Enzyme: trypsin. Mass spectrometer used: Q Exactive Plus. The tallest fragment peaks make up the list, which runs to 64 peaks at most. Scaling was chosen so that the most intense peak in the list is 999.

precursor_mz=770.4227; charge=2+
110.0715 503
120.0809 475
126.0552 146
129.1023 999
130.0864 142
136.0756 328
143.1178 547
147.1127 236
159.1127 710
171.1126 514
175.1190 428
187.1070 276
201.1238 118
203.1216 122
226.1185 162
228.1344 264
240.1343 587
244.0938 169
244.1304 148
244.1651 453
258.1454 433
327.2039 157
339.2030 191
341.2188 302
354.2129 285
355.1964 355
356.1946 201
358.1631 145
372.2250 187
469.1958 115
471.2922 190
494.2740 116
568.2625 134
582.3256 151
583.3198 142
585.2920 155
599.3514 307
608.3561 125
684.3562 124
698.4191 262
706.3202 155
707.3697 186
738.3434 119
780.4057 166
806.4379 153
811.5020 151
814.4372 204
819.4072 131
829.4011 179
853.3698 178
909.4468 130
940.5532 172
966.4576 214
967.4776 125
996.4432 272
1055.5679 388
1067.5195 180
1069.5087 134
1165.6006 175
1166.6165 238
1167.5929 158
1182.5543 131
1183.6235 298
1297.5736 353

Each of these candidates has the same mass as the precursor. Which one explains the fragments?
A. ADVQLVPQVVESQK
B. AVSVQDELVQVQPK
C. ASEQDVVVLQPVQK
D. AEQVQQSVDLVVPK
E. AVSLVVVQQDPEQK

(B)

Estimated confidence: near certain
Peak assignments: 129.10 is y1-H2O | 130.09 is y1-NH3 | 143.12 is a2 | 147.11 is y1 | 171.11 is b2 | 240.13 is b3-H2O | 244.17 is y2 | 258.15 is b3 | 327.20 is internal VQV | 339.20 is b4-H2O | 341.22 is internal LVQ | 354.21 is y3-H2O | 355.20 is y3-NH3 | 356.19 is internal QVQ | 358.16 is internal DEL | 372.23 is y3 | 471.29 is y4 | 582.33 is y5-NH3 | 583.32 is y10-H2O²⁺ | 599.35 is y5 | 698.42 is y6 | 811.50 is y7 | 940.55 is y8 | 1055.57 is y9 | 1183.62 is y10